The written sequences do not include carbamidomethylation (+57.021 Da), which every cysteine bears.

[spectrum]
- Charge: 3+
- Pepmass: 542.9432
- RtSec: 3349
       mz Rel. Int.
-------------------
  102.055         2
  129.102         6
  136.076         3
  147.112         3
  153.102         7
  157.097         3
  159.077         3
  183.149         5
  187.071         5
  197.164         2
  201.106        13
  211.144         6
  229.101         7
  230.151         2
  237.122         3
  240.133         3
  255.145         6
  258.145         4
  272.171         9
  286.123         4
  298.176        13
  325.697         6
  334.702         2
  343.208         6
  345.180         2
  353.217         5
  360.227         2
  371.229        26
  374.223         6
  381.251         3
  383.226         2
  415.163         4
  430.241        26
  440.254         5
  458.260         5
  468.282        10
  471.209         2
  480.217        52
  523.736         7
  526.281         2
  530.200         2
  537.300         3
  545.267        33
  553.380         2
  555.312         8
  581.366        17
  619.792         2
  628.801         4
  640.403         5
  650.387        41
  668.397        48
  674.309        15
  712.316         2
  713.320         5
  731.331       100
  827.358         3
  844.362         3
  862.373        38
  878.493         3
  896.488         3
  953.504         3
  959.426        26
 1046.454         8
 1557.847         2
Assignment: KEIPLSPMGEDSAPR (prob. 99%)
PTMs: none
Intensity explained: 89%
Cleavages seen: 12 of 14
From protein: Butyrophilin subfamily 1 member A1 (BTN1A1, Q13410)
Protein positions: 493-507
Stretches of unproven order: K1-E2, P14-R15
Assigned peaks: 731.331 = y7, 480.217 = y9^2+, 668.397 = b6, 650.387 = b6-H2O, 862.373 = y8, 545.267 = y5, 371.229 = b3, 430.241 = y4, 959.426 = y9, 581.366 = b5, 674.309 = y6, 298.176 = PLS internal, 201.106 = PM-CO internal, 468.282 = b4, 272.171 = y2, 1046.454 = y10, 523.736 = y10^2+, 229.101 = PM internal, 374.223 = b7-H2O^2+, 325.697 = b6-H2O^2+, 255.145 = y2-NH3, 211.144 = IP internal, 343.208 = y3, 183.149 = IP-CO internal, 640.403 = a6, 713.320 = y7-H2O, 353.217 = b3-H2O, 187.071 = GE internal, 286.123 = PMG internal, 628.801 = y12^2+, 258.145 = b2, 415.163 = PMGE internal, 240.133 = b2-H2O, 953.504 = b9, 896.488 = b8, 159.077 = SA internal, 844.362 = y8-H2O, 102.055 = Imm-E, 619.792 = y12-H2O^2+, 471.209 = y9-H2O^2+, 383.226 = b7^2+, 230.151 = a2, 334.702 = b6^2+

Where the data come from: The material is from Homo sapiens. Tandem mass spectra were obtained by HCD.